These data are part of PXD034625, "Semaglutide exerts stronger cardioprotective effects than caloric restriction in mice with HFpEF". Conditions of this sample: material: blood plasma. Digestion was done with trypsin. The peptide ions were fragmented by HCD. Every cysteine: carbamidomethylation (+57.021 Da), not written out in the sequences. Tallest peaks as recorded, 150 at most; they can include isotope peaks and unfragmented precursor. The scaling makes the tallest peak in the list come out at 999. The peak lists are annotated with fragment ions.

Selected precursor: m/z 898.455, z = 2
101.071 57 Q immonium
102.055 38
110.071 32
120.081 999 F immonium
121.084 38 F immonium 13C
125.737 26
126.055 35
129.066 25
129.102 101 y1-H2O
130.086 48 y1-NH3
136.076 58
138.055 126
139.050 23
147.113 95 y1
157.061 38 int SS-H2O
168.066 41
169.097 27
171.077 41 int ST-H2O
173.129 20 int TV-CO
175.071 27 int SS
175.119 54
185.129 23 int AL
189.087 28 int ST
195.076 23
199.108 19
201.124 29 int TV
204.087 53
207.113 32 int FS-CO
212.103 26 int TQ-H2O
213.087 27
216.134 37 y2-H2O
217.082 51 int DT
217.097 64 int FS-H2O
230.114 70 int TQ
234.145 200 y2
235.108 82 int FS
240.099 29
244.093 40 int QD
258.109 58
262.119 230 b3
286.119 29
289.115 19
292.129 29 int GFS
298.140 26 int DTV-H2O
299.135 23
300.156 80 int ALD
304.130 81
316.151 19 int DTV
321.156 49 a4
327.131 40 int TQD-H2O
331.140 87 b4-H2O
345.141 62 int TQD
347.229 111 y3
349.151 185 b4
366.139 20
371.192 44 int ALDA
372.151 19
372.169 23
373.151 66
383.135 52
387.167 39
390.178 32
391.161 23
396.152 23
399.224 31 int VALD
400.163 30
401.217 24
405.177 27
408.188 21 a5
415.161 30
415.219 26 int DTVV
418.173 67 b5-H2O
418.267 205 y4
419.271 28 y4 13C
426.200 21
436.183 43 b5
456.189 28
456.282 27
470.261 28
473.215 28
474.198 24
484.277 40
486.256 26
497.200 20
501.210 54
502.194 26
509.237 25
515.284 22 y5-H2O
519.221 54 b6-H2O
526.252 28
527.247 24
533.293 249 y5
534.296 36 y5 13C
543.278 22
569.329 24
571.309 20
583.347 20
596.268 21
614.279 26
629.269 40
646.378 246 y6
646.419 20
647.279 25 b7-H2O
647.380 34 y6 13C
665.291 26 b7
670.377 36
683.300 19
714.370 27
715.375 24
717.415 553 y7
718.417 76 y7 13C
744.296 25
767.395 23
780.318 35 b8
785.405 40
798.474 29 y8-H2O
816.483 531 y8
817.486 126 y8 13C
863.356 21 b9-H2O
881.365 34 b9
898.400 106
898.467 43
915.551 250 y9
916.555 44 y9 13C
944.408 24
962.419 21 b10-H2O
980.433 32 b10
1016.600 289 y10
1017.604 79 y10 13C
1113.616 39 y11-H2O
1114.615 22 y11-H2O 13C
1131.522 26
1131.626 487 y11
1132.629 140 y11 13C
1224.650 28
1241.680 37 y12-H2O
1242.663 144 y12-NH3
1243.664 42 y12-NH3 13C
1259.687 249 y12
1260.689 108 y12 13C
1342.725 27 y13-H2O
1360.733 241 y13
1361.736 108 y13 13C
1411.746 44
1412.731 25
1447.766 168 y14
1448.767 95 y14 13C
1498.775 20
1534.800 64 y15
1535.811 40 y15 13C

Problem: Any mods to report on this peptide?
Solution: Negative.

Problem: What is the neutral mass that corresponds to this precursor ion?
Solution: The calculation (m/z − 1.00728) × 2 returns 1794.895 Da.

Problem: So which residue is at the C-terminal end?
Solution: Lysine, i.e. K.

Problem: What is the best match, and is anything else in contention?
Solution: GGFSSTQDTVVALDALSK
Estimated confidence: very strong

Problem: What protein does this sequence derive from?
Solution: Murinoglobulin-1 (Mug1, P28665), residues 1248 to 1265; number of other genes with the same peptide: 2.

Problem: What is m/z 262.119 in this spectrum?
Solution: Peak m/z 262.119 -> b3: the first 3 residues (GGF), charge 1+.